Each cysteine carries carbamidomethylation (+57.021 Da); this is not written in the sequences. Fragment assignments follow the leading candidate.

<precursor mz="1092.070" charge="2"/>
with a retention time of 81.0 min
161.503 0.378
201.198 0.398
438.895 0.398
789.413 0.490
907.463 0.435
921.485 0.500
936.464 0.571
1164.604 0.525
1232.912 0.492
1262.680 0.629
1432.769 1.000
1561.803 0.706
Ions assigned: y6 = 789.413; y7 = 936.464; y10 = 1262.680; y12 = 1432.769; y13 = 1561.803; b8 = 921.485
Suggested sequence: LEEHLEGIVNIFHQYSVR 90%
Chemical formula: C99H151N27O29
Monoisotopic mass: 2182.1171 Da
Share of listed intensity explained: 60%
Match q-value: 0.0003
Protein's organism: Homo sapiens
Measured neutral mass: 2182.125 Da

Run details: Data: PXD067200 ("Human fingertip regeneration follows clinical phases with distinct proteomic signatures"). Species: Homo sapiens. The sample: material: wound fluid; clinical group: fingertip amputation wound; treatment: silicone finger cap. The proteins underwent trypsin digestion. The instrument was Q Exactive HF.